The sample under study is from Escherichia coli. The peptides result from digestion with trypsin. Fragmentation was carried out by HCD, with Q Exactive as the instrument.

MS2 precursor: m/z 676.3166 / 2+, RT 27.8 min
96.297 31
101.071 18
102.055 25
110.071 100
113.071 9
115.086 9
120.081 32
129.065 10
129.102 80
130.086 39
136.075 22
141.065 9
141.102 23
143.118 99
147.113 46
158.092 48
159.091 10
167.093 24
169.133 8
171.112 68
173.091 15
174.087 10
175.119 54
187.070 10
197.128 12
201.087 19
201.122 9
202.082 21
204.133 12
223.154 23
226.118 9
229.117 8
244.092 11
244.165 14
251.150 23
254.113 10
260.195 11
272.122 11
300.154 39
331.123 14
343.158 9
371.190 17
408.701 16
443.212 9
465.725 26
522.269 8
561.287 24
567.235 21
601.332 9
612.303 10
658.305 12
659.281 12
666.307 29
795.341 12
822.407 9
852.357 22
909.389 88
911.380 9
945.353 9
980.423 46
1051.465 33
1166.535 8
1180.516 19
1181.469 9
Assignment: AVEAAGGEVC[+57.0215]MTR selected as M+1, 90%; else NSEAQHYDFIK, 5%
The fragments do not clearly separate these candidates.
Modified residues: carbamidomethylation on C10 | Molecular formula: C53H91N17O20S2 | Calculated mass: 1349.6068 Da | Matched intensity: 44% | Measured neutral mass: 1350.619 Da (M+1 peak) | Order not fixed by the main ion series: A1-V2, C10-T12
Fragment matches under the best match: 102.06 [Imm-E], 143.12 [a2], 158.09 [y1-NH3], 171.11 [b2], 175.12 [y1], 244.09 [int GGE], 254.11 [int EAA-H2O], 272.12 [int EAA], 300.15 [b3], 343.16 [int GGEV], 371.19 [b4], 567.24 [y4], 666.31 [y5], 795.34 [y6], 852.36 [y7], 909.39 [y8], 980.42 [y9], 1051.47 [y10], 1180.52 [y11]